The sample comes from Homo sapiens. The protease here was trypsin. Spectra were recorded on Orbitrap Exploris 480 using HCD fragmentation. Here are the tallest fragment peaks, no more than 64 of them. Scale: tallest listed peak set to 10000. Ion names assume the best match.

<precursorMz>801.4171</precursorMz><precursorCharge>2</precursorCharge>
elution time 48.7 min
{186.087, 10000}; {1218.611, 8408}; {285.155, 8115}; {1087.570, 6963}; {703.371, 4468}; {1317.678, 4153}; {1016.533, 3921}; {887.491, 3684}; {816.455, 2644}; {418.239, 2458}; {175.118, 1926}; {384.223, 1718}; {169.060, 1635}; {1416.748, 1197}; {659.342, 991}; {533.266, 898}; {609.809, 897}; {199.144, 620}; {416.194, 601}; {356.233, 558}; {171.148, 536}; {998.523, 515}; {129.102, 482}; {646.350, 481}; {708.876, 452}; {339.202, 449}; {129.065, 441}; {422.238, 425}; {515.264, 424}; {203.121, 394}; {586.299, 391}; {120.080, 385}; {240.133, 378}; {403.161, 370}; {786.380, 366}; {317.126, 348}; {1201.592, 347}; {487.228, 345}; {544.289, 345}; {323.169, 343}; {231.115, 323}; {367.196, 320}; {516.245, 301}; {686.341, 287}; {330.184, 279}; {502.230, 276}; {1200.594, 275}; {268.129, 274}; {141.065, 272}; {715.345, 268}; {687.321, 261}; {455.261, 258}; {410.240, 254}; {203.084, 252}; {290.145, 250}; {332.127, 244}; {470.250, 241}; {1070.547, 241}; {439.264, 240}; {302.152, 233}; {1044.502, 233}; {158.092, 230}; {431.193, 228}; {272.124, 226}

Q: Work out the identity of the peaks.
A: 175.118 is y1+ +R; 290.145 is y2+ +D; 418.239 is y3+ +K; 533.266 is y4+ +D; 646.350 is y5+ +I; 703.371 is y6+ +G; 816.455 is y7+ +I; 887.491 is y8+ +A; 1016.533 is y9+ +E; 1087.570 is y10+ +A; 544.289 is y10++; 1218.611 is y11+ +M; 609.809 is y11++; 1317.678 is y12+ +V; 659.342 is y12++; 1416.748 is y13+ +V; 708.876 is y13++; 186.087 is b2+ +GQ; 285.155 is b3+ +V; 384.223 is b4+ +V; 515.264 is b5+ +M; 586.299 is b6+ +A; 715.345 is b7+ +E; 786.380 is b8+ +A; 516.245 is y4-NH3+; 686.341 is y6-NH3+; 998.523 is y9-H2O+; 1070.547 is y10-NH3+; 1200.594 is y11-H2O+; 1201.592 is y11-NH3+; 169.060 is b2-NH3+; 268.129 is b3-NH3+; 367.196 is b4-NH3+; 158.092 is a2+; 171.148 is int. VV-CO; 199.144 is int. VV; 203.084 is int. MA; 203.121 is int. VM-CO; 231.115 is int. VM; 272.124 is int. AEA; 302.152 is int. VMA; 330.184 is int. VVM; 332.127 is int. MAE; 403.161 is int. MAEA; 431.193 is int. VMAE

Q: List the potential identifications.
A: GQVVMAEAIGIDKDR
How sure: 99%
Lower-ranked matches: none found

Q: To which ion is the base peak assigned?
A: The peak at m/z 186.087 is b2+: the first 2 residues (GQ), charge 1+.

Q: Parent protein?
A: Fibroblast growth factor receptor 3 (FGFR3, P22607), residues 484 to 498.